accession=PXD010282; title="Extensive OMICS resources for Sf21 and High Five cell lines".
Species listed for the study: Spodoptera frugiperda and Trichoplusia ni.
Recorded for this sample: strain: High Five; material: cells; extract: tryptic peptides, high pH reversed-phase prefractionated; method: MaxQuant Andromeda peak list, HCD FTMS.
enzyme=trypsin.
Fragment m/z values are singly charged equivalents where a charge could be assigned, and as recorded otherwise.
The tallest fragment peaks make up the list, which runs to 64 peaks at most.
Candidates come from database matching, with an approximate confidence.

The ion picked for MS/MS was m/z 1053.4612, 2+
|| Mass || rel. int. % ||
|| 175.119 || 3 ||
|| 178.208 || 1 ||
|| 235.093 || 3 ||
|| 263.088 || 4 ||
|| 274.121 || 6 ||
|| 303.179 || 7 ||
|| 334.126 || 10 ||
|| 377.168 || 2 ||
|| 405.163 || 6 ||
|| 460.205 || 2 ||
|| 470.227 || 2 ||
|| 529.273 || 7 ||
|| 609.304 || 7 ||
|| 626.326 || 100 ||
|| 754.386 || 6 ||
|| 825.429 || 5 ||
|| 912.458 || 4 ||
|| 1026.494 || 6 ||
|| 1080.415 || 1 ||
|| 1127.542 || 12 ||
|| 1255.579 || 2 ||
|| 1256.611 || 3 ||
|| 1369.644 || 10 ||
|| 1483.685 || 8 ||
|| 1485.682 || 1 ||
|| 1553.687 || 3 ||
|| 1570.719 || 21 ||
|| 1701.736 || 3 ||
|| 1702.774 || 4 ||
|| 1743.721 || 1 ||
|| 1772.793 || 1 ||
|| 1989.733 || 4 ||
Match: MMAAMSNNQTNSAQPPEQR
How sure: confident, 99%
Modified residues: none | Formula: C82H136N28O31S3 | Mass error: -0.5 ppm | Bond coverage: 15 of 18 | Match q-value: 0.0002 | Species: Trichoplusia ni
Annotation:
175.119 y1+
235.093 a2+
263.088 b2+
274.121 internal-MAA
303.179 y2+
334.126 b3+
377.168 a4+
405.163 b4+
529.273 y4+
609.304 y5-NH3+
626.326 y5+
754.386 y6+
825.429 y7+
912.458 y8+
1026.494 y9+
1080.415 b10+
1127.542 y10+
1369.644 y12+
1483.685 y13+
1553.687 y14-NH3+
1570.719 y14+
1772.793 y16+